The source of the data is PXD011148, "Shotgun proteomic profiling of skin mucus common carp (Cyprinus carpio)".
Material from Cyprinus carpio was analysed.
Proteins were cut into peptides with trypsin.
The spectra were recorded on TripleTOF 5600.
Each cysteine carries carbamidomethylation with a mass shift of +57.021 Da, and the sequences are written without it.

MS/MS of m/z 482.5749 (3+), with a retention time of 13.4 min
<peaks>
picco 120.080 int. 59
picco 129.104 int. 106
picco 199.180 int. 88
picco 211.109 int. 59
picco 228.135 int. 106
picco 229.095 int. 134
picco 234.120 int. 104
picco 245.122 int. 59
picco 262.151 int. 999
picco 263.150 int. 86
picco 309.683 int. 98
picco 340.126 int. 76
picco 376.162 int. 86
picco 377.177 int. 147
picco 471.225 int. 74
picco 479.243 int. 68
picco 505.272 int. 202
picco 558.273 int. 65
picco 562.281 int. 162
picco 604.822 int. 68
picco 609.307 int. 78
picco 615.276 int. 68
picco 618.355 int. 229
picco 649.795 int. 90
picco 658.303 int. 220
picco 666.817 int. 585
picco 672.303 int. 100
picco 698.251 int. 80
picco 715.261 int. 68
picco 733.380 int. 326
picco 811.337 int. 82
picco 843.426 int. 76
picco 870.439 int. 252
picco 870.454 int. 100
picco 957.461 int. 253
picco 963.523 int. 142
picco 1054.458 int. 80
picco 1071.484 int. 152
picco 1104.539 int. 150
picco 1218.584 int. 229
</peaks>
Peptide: INNFSHDIKDSR
Probability correct: 99%
Modifications: none
Formula: C61H96N20O21
Mass error: -2.1 ppm
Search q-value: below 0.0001
Neutral mass: 1444.703 Da
Peak labels: 120.080 [immonium F], 211.109 [b2-NH3+], 228.135 [b2+], 229.095 [internal-NN], 245.122 [y2-NH3+], 262.151 [y2+], 309.683 [y5++], 340.126 [internal-SHD], 376.162 [internal-NNF], 377.177 [y3+], 471.225 [b8++], 479.243 [y8++], 505.272 [y4+], 618.355 [y5+], 658.303 [y11-NH3++], 666.817 [y11++], 733.380 [y6+], 811.337 [b7-NH3+], 870.439 [y7+], 1104.539 [y9+], 1218.584 [y10+]